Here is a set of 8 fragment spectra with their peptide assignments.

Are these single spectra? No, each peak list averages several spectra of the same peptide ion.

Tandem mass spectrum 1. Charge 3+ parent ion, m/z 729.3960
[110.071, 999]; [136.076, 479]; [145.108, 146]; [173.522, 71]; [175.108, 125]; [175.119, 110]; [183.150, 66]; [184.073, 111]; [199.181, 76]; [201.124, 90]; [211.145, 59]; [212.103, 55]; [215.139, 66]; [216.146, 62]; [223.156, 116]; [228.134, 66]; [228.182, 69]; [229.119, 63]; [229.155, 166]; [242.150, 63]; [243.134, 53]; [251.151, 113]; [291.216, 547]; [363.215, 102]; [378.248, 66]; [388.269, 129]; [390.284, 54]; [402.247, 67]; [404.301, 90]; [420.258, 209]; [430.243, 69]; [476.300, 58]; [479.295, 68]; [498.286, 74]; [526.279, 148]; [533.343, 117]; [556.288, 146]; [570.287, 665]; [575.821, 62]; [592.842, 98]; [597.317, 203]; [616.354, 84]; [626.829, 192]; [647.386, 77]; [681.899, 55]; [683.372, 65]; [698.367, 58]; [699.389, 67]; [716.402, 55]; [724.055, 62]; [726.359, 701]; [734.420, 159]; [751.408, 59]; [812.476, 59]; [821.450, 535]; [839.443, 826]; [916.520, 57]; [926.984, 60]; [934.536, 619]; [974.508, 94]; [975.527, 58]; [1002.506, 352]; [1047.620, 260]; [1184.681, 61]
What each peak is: [(110.071, "immonium H"), (136.076, "immonium Y"), (145.108, "whole tag"), (201.124, "int IS"), (215.139, "int EL-CO"), (216.146, "b1"), (223.156, "int HI-CO"), (228.134, "int NL"), (243.134, "int EL"), (251.151, "int HI"), (291.216, "y1"), (363.215, "b2"), (402.247, "y2-H2O"), (420.258, "y2"), (498.286, "a3"), (526.279, "b3"), (533.343, "y3"), (570.287, "b8^2+"), (592.842, "y9^2+"), (597.317, "b4"), (626.829, "b9^2+"), (647.386, "y4"), (683.372, "b10^2+"), (698.367, "a5"), (716.402, "y5-H2O"), (726.359, "b5"), (734.420, "y5"), (821.450, "y6"), (839.443, "b6"), (916.520, "y7-H2O"), (934.536, "y7"), (974.508, "a7"), (975.527, "a7 13C"), (1002.506, "b7"), (1047.620, "y8"), (1184.681, "y9")]
Best hit: (+144.10)-AFYAELYHIISSNLEK(+144.10) (0.99)
Chemical formula: C97[13C]6H156N22[15N]2O28 | Share of listed intensity explained: 79% | Order taken from the database: none

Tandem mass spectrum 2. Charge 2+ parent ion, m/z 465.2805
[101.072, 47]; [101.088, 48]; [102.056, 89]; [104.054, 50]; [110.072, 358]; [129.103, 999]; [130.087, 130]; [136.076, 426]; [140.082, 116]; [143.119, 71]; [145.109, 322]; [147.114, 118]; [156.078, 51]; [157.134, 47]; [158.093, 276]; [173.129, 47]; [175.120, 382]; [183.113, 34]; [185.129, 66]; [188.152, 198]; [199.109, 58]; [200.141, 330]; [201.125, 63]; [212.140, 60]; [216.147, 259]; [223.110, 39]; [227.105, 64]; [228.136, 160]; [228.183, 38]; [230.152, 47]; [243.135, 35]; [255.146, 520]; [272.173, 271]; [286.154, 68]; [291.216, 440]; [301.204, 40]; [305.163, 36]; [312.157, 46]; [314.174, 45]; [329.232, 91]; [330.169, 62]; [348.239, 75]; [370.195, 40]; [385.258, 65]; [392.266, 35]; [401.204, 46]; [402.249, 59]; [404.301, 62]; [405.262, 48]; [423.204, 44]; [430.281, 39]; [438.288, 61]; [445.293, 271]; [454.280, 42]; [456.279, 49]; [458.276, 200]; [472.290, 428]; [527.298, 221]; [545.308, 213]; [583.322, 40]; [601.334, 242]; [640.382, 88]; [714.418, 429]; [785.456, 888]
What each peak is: [(102.056, "immonium E"), (145.109, "whole tag"), (158.093, "y1-NH3"), (173.129, "int SI-CO"), (175.120, "y1"), (183.113, "int SI-H2O"), (188.152, "a1"), (201.125, "int SI"), (216.147, "b1"), (228.136, "y4-NH3^2+"), (243.135, "int LE"), (255.146, "y2-NH3"), (272.173, "y2"), (312.157, "int LES-H2O"), (329.232, "b2"), (330.169, "int LES"), (385.258, "y3"), (430.281, "a3"), (454.280, "y4-H2O"), (456.279, "parent-H2O^2+"), (458.276, "b3"), (472.290, "y4"), (527.298, "b4-H2O"), (545.308, "b4"), (583.322, "y5-H2O"), (601.334, "y5"), (640.382, "b5-H2O"), (714.418, "y6")]
Best hit: (+144.10)-ALESIPR (0.99)
Chemical formula: C38[13C]3H72N11[15N]O12 | Share of listed intensity explained: 48% | Order taken from the database: none

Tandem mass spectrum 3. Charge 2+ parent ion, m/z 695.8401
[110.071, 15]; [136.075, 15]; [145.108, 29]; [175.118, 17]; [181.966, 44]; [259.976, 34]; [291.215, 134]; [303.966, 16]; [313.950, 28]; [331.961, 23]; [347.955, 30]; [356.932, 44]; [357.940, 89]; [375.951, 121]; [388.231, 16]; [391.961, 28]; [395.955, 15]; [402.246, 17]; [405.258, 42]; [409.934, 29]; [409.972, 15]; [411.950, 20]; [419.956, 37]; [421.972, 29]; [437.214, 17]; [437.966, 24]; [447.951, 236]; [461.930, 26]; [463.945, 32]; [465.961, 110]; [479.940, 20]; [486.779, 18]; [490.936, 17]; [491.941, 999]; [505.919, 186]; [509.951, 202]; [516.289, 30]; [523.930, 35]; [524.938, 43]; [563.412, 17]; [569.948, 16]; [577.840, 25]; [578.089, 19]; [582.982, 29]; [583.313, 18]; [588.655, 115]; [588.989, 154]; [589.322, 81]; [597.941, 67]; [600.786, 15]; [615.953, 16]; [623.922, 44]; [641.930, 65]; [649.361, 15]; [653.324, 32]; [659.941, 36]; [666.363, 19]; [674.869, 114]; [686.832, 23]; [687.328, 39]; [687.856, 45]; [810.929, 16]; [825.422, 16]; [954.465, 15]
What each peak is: [(136.075, "immonium Y"), (145.108, "whole tag"), (291.215, "y1"), (388.231, "y2-NH3"), (405.258, "y2"), (437.214, "b2"), (516.289, "y3-NH3"), (686.832, "parent-H2O^2+"), (687.328, "parent-NH3^2+"), (825.422, "y5"), (954.465, "y6")]
Best hit: (+144.10)-EYEEYQNK(+144.10) (0.90)
Chemical formula: C56[13C]6H91N13[15N]2O21 | Share of listed intensity explained: 10% | Order taken from the database: E1-Y2, E4-Q6

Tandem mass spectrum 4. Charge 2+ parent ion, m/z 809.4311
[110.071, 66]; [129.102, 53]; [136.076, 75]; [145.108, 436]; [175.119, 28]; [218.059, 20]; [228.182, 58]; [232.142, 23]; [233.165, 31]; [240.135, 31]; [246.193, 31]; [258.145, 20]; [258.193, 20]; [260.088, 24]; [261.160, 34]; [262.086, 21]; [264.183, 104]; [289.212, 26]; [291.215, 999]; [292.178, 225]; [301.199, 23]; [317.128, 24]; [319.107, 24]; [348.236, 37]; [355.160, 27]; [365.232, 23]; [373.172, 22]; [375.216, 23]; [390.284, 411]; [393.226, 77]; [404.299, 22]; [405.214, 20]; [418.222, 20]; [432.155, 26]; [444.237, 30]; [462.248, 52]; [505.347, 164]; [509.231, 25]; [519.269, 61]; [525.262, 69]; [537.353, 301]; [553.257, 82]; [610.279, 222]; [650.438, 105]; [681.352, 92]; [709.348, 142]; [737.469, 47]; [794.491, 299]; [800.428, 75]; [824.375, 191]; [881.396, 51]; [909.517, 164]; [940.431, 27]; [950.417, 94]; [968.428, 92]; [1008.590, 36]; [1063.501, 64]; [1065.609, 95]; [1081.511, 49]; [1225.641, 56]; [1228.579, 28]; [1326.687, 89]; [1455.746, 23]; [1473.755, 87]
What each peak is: [(145.108, "whole tag"), (218.059, "int C(+57.02)G"), (233.165, "int LF-CO"), (240.135, "int GSL-H2O"), (258.145, "int GSL"), (260.088, "int DGS"), (261.160, "int LF"), (262.086, "int TC(+57.02)"), (264.183, "a1"), (291.215, "y1"), (292.178, "b1"), (317.128, "int C(+57.02)GV"), (319.107, "int TC(+57.02)G"), (365.232, "a2"), (373.172, "int DGSL"), (375.216, "b2-H2O"), (390.284, "y2"), (393.226, "b2"), (405.214, "int GSLF"), (432.155, "int C(+57.02)GVD"), (525.262, "a3"), (537.353, "y3"), (553.257, "b3"), (610.279, "b4"), (650.438, "y4"), (681.352, "a5"), (709.348, "b5"), (737.469, "y5"), (794.491, "y6"), (800.428, "parent-H2O^2+"), (824.375, "b6"), (881.396, "b7"), (909.517, "y7"), (940.431, "a8"), (950.417, "b8-H2O"), (968.428, "b8"), (1008.590, "y8"), (1063.501, "b9-H2O"), (1065.609, "y9"), (1081.511, "b9"), (1225.641, "y10"), (1228.579, "b10"), (1326.687, "y11")]
Best hit: (+144.10)-FTC(+57.02)GVDGSLFVK(+144.10) (0.99)
Chemical formula: C68[13C]6H116N16[15N]2O20S | Share of listed intensity explained: 84% | Order taken from the database: none

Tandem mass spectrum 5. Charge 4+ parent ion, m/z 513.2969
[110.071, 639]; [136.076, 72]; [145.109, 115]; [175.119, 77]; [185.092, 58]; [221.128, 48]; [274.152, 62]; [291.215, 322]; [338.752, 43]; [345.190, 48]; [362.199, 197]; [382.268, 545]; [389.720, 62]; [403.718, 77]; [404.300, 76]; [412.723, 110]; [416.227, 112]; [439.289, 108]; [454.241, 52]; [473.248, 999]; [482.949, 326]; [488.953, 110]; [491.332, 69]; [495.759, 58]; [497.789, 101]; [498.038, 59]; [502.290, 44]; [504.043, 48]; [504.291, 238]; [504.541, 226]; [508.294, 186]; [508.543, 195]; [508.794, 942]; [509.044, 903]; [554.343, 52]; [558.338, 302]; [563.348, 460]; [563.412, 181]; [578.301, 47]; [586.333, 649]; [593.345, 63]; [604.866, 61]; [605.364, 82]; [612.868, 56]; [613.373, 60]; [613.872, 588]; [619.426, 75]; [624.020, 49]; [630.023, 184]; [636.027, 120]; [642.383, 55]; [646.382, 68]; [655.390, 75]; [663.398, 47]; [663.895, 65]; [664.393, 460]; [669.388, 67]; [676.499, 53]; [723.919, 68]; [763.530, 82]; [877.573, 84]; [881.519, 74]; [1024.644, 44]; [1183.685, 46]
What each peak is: [(110.071, "immonium H"), (145.109, "whole tag"), (274.152, "b1"), (291.215, "y1"), (338.752, "y3^2+"), (345.190, "b2"), (362.199, "b6^2+"), (382.268, "y4^2+"), (403.718, "b7-H2O^2+"), (412.723, "b7^2+"), (416.227, "b3"), (439.289, "y5^2+"), (454.241, "b8-H2O^2+"), (473.248, "b4"), (488.953, "y10^3+"), (508.794, "parent-H2O^4+"), (509.044, "parent-NH3^4+"), (554.343, "y7-H2O^2+"), (558.338, "a5"), (563.348, "y7^2+"), (563.412, "y2"), (578.301, "b10-H2O^2+"), (586.333, "b5"), (604.866, "y8-H2O^2+"), (605.364, "y8-NH3^2+"), (613.872, "y8^2+"), (655.390, "y9-H2O^2+"), (664.393, "y9^2+"), (676.499, "y3"), (723.919, "y10-H2O^2+"), (763.530, "y4"), (877.573, "y5"), (1024.644, "y6")]
Best hit: (+144.10)-EAAGIHTTTFNSIK(+144.10)K(+144.10) (0.99)
Chemical formula: C83[13C]9H152N23[15N]3O26 | Share of listed intensity explained: 74% | Order taken from the database: none

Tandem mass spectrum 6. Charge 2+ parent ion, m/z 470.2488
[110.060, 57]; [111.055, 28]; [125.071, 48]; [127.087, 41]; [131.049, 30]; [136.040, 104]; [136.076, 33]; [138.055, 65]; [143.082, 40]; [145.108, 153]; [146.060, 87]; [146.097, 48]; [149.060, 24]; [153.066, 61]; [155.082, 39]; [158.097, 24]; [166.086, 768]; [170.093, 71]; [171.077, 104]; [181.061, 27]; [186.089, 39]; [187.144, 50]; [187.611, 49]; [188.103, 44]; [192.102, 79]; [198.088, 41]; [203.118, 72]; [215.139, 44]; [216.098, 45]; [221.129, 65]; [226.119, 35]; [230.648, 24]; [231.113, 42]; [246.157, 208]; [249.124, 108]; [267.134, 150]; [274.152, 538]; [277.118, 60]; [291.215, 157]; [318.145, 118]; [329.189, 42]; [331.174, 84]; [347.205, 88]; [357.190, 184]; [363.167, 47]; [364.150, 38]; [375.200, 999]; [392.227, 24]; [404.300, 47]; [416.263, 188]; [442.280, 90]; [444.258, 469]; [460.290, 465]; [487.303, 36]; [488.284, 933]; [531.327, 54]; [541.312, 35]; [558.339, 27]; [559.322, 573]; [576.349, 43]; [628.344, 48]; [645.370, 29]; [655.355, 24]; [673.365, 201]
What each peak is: [(145.108, "whole tag"), (166.086, "y1"), (186.089, "int AN"), (187.144, "int TL-CO"), (188.103, "int NT-CO"), (198.088, "int NT-H2O"), (215.139, "int TL"), (216.098, "int NT"), (246.157, "a1"), (249.124, "y2-H2O"), (267.134, "y2"), (274.152, "b1"), (347.205, "a2"), (357.190, "b2-H2O"), (363.167, "y3-H2O"), (364.150, "y3-NH3"), (375.200, "b2"), (460.290, "a3"), (488.284, "b3"), (531.327, "a4"), (541.312, "b4-H2O"), (559.322, "b4"), (645.370, "a5"), (655.355, "b5-H2O"), (673.365, "b5")]
Best hit: (+144.10)-ETLANTF (0.99)
Chemical formula: C39[13C]3H66N9[15N]O14 | Share of listed intensity explained: 68% | Order taken from the database: none

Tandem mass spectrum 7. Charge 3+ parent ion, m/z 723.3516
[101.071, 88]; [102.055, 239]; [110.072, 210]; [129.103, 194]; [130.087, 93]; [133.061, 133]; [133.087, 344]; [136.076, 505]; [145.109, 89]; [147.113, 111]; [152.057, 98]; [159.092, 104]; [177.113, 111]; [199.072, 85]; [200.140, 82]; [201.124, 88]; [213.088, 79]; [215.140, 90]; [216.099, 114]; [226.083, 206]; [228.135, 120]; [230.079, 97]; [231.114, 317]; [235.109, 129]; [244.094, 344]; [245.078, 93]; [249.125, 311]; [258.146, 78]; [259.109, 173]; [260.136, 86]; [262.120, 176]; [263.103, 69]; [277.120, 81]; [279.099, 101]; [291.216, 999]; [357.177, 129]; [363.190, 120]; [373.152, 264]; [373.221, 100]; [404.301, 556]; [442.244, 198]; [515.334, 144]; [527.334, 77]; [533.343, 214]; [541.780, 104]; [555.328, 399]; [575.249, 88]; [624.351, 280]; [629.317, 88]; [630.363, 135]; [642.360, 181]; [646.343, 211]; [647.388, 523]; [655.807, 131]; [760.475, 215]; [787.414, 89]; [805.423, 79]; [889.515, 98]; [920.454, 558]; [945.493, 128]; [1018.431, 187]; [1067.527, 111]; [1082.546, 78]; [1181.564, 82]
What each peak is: [(102.055, "immonium E"), (136.076, "immonium Y"), (145.109, "whole tag"), (200.140, "int LN-CO"), (201.124, "int LS"), (216.099, "int NE-CO"), (226.083, "int NE-H2O"), (228.135, "int LN"), (235.109, "int DF-CO"), (244.094, "int NE"), (260.136, "b1"), (262.120, "int FN"), (263.103, "int DF"), (279.099, "int YD"), (291.216, "y1"), (357.177, "int NEL"), (373.221, "b2"), (404.301, "y2"), (442.244, "b3-H3PO4"), (515.334, "y3-H2O"), (533.343, "y3"), (555.328, "b4-H3PO4"), (630.363, "y4-NH3"), (642.360, "b5-H3PO4"), (647.388, "y4"), (760.475, "y5"), (805.423, "b6-H3PO4"), (889.515, "y6"), (920.454, "b7-H3PO4"), (1018.431, "b7"), (1067.527, "b8-H3PO4"), (1181.564, "b9-H3PO4")]
Best hit: (+144.10)-DLS(+79.97)LSYDFNELNEIK(+144.10) (0.95); (+144.10)-DLSLS(+79.97)YDFNELNEIK(+144.10) (0.05)
These differ only in where the modification sits.
Chemical formula: C88[13C]6H147N20[15N]2O34P | Share of listed intensity explained: 61% | Order taken from the database: S3-D7, F8-N9

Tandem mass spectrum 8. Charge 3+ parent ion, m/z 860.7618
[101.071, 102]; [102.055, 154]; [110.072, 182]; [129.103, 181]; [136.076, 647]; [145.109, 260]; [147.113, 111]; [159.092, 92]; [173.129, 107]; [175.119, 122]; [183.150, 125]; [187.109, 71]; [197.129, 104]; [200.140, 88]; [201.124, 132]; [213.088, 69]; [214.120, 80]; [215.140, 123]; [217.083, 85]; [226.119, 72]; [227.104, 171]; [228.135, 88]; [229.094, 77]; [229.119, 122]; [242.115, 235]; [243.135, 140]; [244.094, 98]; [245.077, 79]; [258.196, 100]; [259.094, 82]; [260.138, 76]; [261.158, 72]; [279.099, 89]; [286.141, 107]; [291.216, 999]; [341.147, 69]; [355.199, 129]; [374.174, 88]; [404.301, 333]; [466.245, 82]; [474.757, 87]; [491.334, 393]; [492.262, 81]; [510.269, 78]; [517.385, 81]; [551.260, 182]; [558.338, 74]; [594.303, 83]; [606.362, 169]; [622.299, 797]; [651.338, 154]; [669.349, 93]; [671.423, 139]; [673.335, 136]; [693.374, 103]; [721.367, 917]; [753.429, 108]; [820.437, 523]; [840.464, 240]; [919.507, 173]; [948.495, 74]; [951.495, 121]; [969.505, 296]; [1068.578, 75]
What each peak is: [(102.055, "immonium E"), (136.076, "immonium Y"), (145.109, "whole tag"), (173.129, "int SL-CO"), (201.124, "int SL"), (214.120, "int NV"), (217.083, "int ES"), (228.135, "int GAV"), (229.094, "int NN"), (229.119, "int VE"), (260.138, "b1"), (279.099, "int YD"), (291.216, "y1"), (404.301, "y2"), (466.245, "a3"), (491.334, "y3"), (551.260, "b4"), (594.303, "a5"), (606.362, "y4"), (622.299, "b5"), (693.374, "a6"), (721.367, "b6"), (753.429, "y5"), (820.437, "b7"), (840.464, "y6"), (919.507, "b8"), (951.495, "y7-H2O"), (969.505, "y7"), (1068.578, "y8")]
Best hit: (+144.10)-DAYGAVVVYDSNNVESFDSLK(+144.10) (0.99)
Chemical formula: C109[13C]6H174N26[15N]2O39 | Share of listed intensity explained: 66% | Order taken from the database: A2-G4, Y9-N13

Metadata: Taxon: Plasmodium falciparum. Tandem mass spectra were obtained by HCD.